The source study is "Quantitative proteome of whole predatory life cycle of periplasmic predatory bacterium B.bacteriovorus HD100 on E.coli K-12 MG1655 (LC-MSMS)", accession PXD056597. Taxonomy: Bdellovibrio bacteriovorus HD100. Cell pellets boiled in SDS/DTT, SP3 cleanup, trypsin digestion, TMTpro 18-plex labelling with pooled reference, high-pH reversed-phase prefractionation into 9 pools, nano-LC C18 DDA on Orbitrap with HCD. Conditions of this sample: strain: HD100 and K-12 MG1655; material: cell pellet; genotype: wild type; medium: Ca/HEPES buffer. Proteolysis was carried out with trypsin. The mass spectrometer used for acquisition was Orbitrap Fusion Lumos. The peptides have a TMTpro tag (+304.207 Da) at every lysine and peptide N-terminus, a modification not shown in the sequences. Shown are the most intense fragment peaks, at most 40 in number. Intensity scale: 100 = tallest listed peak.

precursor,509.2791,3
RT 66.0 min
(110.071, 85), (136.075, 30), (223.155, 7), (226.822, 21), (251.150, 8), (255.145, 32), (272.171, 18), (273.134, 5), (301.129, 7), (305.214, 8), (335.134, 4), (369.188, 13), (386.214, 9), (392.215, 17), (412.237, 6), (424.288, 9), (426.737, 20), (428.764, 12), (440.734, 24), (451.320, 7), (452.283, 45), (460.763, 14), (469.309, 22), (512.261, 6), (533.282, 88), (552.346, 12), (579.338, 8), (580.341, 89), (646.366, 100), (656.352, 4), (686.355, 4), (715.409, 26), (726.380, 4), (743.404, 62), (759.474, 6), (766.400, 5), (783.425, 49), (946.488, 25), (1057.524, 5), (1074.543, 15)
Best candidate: FQYHLFNPR (0.99)
Modified residues: only the fixed ones
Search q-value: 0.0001
Protein: N-acetyltransferase domain-containing protein (Bd2465, Q6MKD4)
Position in protein: 4-12
Precursor neutral mass: 1524.815 Da
Order not shown by the fragments: P8-R9
Assigned peaks:
  110.071 Imm-H
  136.075 Imm-Y
  223.155 int. HL-CO
  251.150 int. HL
  255.145 y2-NH3+
  272.171 y2+
  273.134 int. YH-CO
  301.129 int. YH
  305.214 whole tag
  369.188 y3-NH3+
  386.214 y3+
  392.215 y6++
  424.288 a1+
  440.734 b4++
  452.283 b1+
  512.261 int. HLFN
  533.282 y4+
  552.346 a2+
  580.341 b2+
  646.366 y5+
  715.409 a3+
  726.380 b3-NH3+
  743.404 b3+
  766.400 y6-NH3+
  783.425 y6+
  946.488 y7+
  1057.524 y8-NH3+
  1074.543 y8+